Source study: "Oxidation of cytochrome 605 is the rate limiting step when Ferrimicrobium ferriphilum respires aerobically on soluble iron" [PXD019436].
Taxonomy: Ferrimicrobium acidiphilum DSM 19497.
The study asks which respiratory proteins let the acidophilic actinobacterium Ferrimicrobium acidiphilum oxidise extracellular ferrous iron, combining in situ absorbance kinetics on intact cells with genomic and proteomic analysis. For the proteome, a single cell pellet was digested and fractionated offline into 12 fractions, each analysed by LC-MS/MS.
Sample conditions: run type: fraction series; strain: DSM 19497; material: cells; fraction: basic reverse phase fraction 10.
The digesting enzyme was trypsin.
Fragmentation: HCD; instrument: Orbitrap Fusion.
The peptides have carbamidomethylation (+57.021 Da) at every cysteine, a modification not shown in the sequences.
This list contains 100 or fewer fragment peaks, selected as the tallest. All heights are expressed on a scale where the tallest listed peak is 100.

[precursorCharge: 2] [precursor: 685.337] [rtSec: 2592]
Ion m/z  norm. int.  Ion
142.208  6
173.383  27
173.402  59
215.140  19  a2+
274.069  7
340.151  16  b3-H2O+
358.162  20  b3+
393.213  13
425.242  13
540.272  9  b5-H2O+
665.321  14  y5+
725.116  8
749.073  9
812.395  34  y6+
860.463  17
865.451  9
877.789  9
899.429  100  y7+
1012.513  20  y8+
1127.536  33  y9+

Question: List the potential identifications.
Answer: ELDISFDDFIR
Conf.: 0.99

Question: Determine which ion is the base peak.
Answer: At m/z 899.429: y7+, corresponding to the last 7 residues (SFDDFIR), charge 1+.

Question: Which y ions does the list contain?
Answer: y5, y6, y7, y8 and y9.

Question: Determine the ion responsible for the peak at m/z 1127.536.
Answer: m/z 1127.536, ion y9+, the last 9 residues (DISFDDFIR), charge 1+.